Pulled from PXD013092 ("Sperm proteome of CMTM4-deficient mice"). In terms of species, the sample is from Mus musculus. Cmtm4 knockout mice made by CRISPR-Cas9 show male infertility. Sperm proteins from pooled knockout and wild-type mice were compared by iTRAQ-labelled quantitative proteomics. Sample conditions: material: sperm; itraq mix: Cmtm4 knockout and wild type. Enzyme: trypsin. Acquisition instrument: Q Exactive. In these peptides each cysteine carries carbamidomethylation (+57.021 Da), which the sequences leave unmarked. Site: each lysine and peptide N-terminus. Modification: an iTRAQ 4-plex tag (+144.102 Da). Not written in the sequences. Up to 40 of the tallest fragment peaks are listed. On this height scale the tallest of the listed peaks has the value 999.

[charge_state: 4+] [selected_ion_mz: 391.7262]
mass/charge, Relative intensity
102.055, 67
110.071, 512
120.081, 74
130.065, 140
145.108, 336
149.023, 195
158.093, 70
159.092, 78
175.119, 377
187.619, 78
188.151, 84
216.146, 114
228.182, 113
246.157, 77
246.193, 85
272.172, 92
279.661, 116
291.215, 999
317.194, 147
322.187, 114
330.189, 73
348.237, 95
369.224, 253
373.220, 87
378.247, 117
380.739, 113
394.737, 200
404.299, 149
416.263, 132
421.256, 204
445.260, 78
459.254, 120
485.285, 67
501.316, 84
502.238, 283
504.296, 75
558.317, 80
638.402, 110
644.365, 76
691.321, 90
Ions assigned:
291.215	y1 +K
404.299	y2 +L
369.224	y7³⁺
216.146	b1 +A
459.254	b3 +WG
394.737	b5²⁺ +GK
501.316	y3-NH3
188.151	a1
102.055	Imm-E
159.092	Imm-W
145.108	intact tag
First choice: AWGGKEENLK (98%)
Modifications: only the fixed ones
Calculated mass: 1562.8782 Da
Precursor error: -1.6 ppm
Share of listed intensity explained: 39%
Backbone bonds with an ion: 5 of 9
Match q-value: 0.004
Observed mass: 1562.876 Da